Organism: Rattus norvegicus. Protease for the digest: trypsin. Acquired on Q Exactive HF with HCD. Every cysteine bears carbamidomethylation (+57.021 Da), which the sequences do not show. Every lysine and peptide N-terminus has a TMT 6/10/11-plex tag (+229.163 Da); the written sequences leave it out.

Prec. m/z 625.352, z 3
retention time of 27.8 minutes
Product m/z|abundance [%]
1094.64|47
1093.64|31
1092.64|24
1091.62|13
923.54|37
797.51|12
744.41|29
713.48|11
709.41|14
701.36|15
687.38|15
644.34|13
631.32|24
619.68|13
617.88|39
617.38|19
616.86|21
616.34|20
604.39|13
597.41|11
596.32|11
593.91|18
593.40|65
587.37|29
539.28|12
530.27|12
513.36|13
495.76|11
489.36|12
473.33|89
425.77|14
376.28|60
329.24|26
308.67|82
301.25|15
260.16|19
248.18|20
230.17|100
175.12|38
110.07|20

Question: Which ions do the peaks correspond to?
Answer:
  376.28 y1
  473.33 y2
  587.37 y3
  797.51 y5
  687.38 y11 2+
  308.67 b3 2+
  495.76 b7 2+
  539.28 b8 2+
  644.34 b10 2+
  701.36 b11 2+
  530.27 b8-H2O 2+
  619.68 prec-NH3 3+
  230.17 whole tag

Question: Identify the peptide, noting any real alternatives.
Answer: RDN[Deamidated]SSLSSPLNPK 98%

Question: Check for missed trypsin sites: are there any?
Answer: n = 1; after R1.

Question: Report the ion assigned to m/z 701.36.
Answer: What appears at m/z 701.36 is b11 2+, namely the first 11 residues (RDNSSLSSPLN), charge 2+.